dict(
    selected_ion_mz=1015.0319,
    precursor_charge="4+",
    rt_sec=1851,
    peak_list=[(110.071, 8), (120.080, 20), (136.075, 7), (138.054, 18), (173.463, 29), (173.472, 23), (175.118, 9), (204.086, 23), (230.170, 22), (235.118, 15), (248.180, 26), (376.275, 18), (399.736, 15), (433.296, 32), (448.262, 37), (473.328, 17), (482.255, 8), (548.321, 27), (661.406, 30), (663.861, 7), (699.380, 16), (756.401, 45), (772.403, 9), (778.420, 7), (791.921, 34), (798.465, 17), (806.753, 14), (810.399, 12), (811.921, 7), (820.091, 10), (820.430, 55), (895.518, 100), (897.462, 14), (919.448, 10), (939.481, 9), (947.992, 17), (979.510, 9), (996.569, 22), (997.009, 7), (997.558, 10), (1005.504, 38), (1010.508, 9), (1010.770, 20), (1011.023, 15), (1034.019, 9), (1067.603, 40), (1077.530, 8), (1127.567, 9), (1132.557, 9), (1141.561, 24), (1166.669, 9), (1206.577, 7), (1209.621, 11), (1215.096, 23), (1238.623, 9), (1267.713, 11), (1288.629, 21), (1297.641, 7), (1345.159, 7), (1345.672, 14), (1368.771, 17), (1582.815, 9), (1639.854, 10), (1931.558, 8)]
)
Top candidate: (tmt)-HDRPFLLSMANAGPGTN(deam)GSQFFITTVATPHLDGK(tmt), probability 0.99
Mods: a TMT 6/10/11-plex tag on the N-terminus, deamidation on N17 and a TMT 6/10/11-plex tag on K34
Formula: C176[13C]8H284N46[15N]2O53S
Calculated mass: 4056.0933 Da
Precursor mass error: +1.3 ppm
Bonds covered: 25 of 33
Neutral mass: 4056.098 Da
Order not fixed by the main ion series: H1-D2, R3-M9, P14-G15
Annotated peaks: y6 = 895.518, b13²⁺ = 820.430, b11²⁺ = 756.401, y8 = 1067.603, b17²⁺ = 1005.504, y6²⁺ = 448.262, b12²⁺ = 791.921, y2 = 433.296, y4 = 661.406, y3 = 548.321, b20²⁺ = 1141.561, b21²⁺ = 1215.096, tag ion = 230.170, y7 = 996.569, b22²⁺ = 1288.629, imm(F) = 120.080, precursor-NH3⁴⁺ = 1010.770, y1 = 376.275, y5 = 798.465, y11 = 1368.771, b16²⁺ = 947.992, b10²⁺ = 699.380, internal-PH = 235.118, precursor-NH3⁴⁺ 13C = 1011.023, y5²⁺ = 399.736, b15²⁺ = 897.462, b23²⁺ 13C = 1345.672, y21³⁺ = 806.753, b21³⁺ = 810.399, y21²⁺ = 1209.621, y10 = 1267.713, b13 = 1639.854, b20-H2O²⁺ = 1132.557, b16-NH3²⁺ = 939.481, b18²⁺ = 1034.019, y9 = 1166.669, imm(H) = 110.071, b19²⁺ = 1077.530, b2 = 482.255, b9²⁺ = 663.861, b23²⁺ = 1345.159, b13-NH3²⁺ = 811.921, b21-NH3²⁺ = 1206.577

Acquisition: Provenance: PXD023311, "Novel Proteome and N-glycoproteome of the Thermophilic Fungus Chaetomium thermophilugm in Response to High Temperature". Species of origin: Thermochaetoides thermophila. Sample details: strain: CGMCC 3.17990; material: mycelium; medium: CCM medium; time: 3 days growth; temperature: 30, 50 and 55 °C mixed in one TMT set; fraction: 16. Proteins were proteolysed with trypsin. MS/MS on Q Exactive Plus, fragmentation by HCD.